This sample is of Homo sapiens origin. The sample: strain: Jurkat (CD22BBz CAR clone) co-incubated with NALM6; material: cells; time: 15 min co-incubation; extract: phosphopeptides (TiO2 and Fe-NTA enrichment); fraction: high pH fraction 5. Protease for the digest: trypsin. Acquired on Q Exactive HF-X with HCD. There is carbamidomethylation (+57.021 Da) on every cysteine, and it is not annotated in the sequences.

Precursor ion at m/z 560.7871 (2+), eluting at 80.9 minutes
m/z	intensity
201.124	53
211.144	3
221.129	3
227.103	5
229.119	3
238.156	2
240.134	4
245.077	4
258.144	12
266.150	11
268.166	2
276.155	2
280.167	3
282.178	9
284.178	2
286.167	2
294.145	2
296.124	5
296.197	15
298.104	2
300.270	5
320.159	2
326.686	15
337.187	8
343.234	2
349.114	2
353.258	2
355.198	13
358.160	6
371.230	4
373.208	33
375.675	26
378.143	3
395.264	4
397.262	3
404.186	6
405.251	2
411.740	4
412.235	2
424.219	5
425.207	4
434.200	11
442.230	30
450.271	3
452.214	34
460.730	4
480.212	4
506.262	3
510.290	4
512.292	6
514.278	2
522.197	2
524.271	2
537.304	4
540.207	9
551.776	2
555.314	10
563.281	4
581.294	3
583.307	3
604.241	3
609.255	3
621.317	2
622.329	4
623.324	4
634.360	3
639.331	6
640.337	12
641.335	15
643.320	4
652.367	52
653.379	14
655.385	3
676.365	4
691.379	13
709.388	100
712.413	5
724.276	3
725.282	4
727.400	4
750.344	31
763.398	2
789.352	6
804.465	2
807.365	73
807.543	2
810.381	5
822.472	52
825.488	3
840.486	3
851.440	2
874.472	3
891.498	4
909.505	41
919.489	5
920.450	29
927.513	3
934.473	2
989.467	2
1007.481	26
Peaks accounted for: 276.155: y2; 373.208: y3; 540.207: y4; 750.344: y6; 375.675: y6 2+; 807.365: y7; 404.186: y7 2+; 920.450: y8; 460.730: y8 2+; 1007.481: y9; 201.124: b2; 371.230: b4; 258.144: y2-H2O; 355.198: y3-H2O; 442.230: y4-H3PO4; 522.197: y4-H2O; 555.314: y5-H3PO4; 652.367: y6-H3PO4; 326.686: y6-H3PO4 2+; 709.388: y7-H3PO4; 789.352: y7-H2O; 822.472: y8-H3PO4; 411.740: y8-H3PO4 2+; 452.214: y8-NH3 2+; 909.505: y9-H3PO4; 989.467: y9-H2O; 296.197: b3-H2O; 450.271: b5-H2O; 343.234: a4; 551.776: precursor-H2O 2+; 211.144: internal PL; 227.103: internal PE; 268.166: internal LGP; 378.143: internal PLS[+79.9663]; 604.241: internal PLS[+79.9663]PE
Proposed peptides:
#1 LSLGPLS[+79.9663]PEK: secure, 99%
Explained intensity: 72%
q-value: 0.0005
Protein match: Proline/serine-rich coiled-coil protein 1 (PSRC1, Q6PGN9)
Protein positions: 64-73
Protein's organism: Homo sapiens
Measured neutral mass: 1119.560 Da